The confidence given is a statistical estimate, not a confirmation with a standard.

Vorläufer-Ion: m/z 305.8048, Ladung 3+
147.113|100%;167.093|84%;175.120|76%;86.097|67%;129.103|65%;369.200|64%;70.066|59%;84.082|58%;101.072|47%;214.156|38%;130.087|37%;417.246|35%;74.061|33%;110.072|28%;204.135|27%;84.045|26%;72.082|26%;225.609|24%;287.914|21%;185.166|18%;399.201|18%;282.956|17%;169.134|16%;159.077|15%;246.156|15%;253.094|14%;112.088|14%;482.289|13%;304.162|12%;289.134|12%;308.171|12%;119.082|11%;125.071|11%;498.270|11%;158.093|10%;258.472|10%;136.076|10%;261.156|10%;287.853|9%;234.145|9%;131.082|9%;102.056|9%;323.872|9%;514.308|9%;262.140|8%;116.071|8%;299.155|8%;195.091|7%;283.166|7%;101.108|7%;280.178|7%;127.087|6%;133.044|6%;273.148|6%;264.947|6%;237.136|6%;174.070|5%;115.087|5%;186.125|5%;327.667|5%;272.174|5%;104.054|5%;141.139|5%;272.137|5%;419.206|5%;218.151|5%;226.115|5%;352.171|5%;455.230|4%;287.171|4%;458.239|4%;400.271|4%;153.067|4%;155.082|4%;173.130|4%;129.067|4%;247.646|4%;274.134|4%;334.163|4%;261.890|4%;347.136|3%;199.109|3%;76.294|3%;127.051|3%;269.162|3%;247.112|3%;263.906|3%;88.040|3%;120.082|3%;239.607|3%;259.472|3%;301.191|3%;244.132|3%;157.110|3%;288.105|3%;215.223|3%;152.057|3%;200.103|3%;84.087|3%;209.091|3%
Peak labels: 147.11: y1 +K; 74.06: y1++; 234.15: y2 +S; 299.16: y5++ +PEH; 327.67: y6++ +G; 129.10: y1-H2O; 130.09: y1-NH3; 70.07: imm. P; 84.05: imm. E-H2O; 84.08: imm. K-NH3; 101.11: imm. K; 102.06: imm. E; 110.07: imm. H; 133.04: imm. C(cam)
Peptide: TC[Carbamidomethyl]GPEHSK (leaning)
Measured neutral mass: 914.393 Da

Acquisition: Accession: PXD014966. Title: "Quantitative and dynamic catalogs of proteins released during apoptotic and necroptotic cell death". Sample origin: Homo sapiens. The peptides come from proteins digested with trypsin. Fragmented by HCD.